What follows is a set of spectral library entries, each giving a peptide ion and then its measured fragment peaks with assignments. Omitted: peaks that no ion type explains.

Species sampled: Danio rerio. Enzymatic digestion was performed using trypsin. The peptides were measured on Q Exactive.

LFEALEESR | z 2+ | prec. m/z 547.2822
mass=84.045;height=12 <E-H2O immonium>
mass=86.097;height=100 <L/I immonium>
mass=102.055;height=10 <E immonium>
mass=120.081;height=64 <F immonium>
mass=157.133;height=7 <internal-AL-CO>
mass=158.092;height=3 <y_1-NH3>
mass=173.092;height=4 <internal-EA-CO>
mass=175.119;height=11 <y_1>
mass=183.076;height=3 <internal-EA-H2O>
mass=185.128;height=7 <internal-AL>
mass=189.087;height=3 <internal-ES-CO>
mass=201.086;height=3 <internal-EA>
mass=215.139;height=6 <internal-LE-CO>
mass=217.081;height=6 <internal-ES>
mass=233.164;height=41 <a_2>
mass=243.133;height=4 <internal-LE>
mass=245.127;height=2 <y_2-NH3>
mass=249.123;height=4 <internal-FE-CO>
mass=261.159;height=15 <b_2>
mass=262.150;height=10 <y_2>
mass=277.118;height=5 <internal-FE>
mass=314.172;height=2 <internal-EAL>
mass=348.157;height=3 <internal-FEA>
mass=390.203;height=3 <b_3>
mass=391.196;height=5 <y_3>
mass=520.236;height=10 <y_4>
mass=633.318;height=13 <y_5>
mass=704.356;height=24 <y_6>
mass=815.390;height=5 <y_7-H2O>
mass=833.397;height=34 <y_7>
mass=980.466;height=7 <y_8>
Match probability: 0.99

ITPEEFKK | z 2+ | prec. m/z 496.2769
mass=70.066;height=23 <P immonium>
mass=74.061;height=4 <T immonium>
mass=84.045;height=7 <E-H2O immonium>
mass=84.081;height=13 <K-NH3 immonium>
mass=86.097;height=100 <L/I immonium>
mass=102.055;height=6 <E immonium>
mass=120.081;height=3 <F immonium>
mass=129.102;height=27 <y_1-H2O>
mass=130.086;height=6 <y_1-NH3>
mass=147.113;height=12 <y_1>
mass=171.113;height=3 <internal-TP-CO>
mass=187.144;height=26 <a_2>
mass=197.129;height=2 <b_2-H2O>
mass=199.108;height=5 <internal-TP>
mass=215.139;height=15 <b_2>
mass=227.103;height=6 <internal-PE>
mass=231.098;height=2 <internal-EE-CO>
mass=241.083;height=2 <internal-EE-H2O>
mass=259.092;height=2 <internal-EE>
mass=275.209;height=2 <y_2>
mass=276.171;height=4 <internal-FK>
mass=356.145;height=8 <internal-PEE>
mass=380.206;height=3 <y_6-H2O(2+)>
mass=389.211;height=26 <y_6(2+)>
mass=422.276;height=4 <y_3>
mass=439.736;height=2 <y_7(2+)>
mass=503.214;height=5 <internal-PEEF>
mass=551.320;height=5 <y_4>
mass=631.304;height=4 <internal-PEEFK>
mass=662.351;height=2 <y_5-H2O>
mass=680.361;height=5 <y_5>
mass=777.414;height=19 <y_6>
Match probability: 0.99

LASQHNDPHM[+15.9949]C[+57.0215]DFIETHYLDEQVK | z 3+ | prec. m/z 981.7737
mass=246.179;height=8 <y_2>
mass=254.148;height=9 <b_3-H2O>
mass=272.158;height=9 <b_3>
mass=367.134;height=29 <internal-HND>
mass=382.204;height=7 <b_4-H2O>
mass=503.278;height=16 <y_4>
mass=509.276;height=8 <a_5>
mass=537.276;height=13 <b_5>
mass=618.305;height=11 <y_5>
mass=651.316;height=12 <b_6>
mass=657.206;height=7 <internal-PHM[+15.9949]C[+57.0215]D>
mass=711.776;height=10 <b_12(2+)>
mass=731.382;height=13 <y_6>
mass=748.323;height=7 <b_7-H2O>
mass=749.321;height=9 <b_7-NH3>
mass=761.380;height=7 <y_12(2+)>
mass=766.345;height=100 <b_7>
mass=785.303;height=8 <b_13(2+)>
mass=894.456;height=27 <y_7>
mass=1000.453;height=10 <b_9>
mass=1016.416;height=13 <b_17-H2O(2+)>
mass=1031.495;height=15 <y_8>
mass=1089.467;height=17 <y_17(2+)>
mass=1132.558;height=27 <y_9>
mass=1261.602;height=26 <y_10>
mass=1263.546;height=7 <y_20-H2O(2+)>
mass=1374.681;height=21 <y_11>
mass=1521.742;height=9 <y_12>
Match probability: 0.99